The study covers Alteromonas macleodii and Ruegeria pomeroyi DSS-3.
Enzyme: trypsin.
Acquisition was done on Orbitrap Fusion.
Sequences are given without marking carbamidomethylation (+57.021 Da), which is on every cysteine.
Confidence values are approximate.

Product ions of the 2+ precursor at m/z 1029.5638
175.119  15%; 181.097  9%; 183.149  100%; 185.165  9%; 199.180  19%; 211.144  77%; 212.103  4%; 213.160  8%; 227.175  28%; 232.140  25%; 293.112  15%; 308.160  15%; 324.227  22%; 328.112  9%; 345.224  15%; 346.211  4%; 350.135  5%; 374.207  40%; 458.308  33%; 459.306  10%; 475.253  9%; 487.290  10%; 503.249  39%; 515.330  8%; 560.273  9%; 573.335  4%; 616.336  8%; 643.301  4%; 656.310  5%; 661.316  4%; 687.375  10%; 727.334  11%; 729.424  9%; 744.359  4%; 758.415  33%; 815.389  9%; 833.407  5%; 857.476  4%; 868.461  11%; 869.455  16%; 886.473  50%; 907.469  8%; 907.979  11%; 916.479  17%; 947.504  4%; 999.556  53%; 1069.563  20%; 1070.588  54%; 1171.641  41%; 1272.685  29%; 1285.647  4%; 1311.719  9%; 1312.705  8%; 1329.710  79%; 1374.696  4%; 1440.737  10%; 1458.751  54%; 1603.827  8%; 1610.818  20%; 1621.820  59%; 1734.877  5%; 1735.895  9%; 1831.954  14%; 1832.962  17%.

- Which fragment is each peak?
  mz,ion
183.149,internal LP-CO
1329.710,y13
211.144,internal LP
1621.820,y15
1070.588,y10
1458.751,y14
999.556,y9
886.473,y8
1171.641,y11
374.207,internal PIY
503.249,internal PIYE
458.308,y4
758.415,y7
1272.685,y12
227.175,b2
232.140,y2
324.227,b3
199.180,a2
916.479,y17 2+
1832.962,y17 isotope
869.455,y8-NH3
175.119,y1
293.112,internal YE
345.224,y3
1831.954,y17
868.461,y8-H2O
1440.737,y14-H2O
687.375,y6
487.290,internal LPIY
729.424,b6
560.273,internal PIYEG
907.469,y17-H2O 2+
350.135,internal YEG
661.316,internal PIYEGT
573.335,y5

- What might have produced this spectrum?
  {"ILPIYEGTTAIQANDLLGR": 0.99}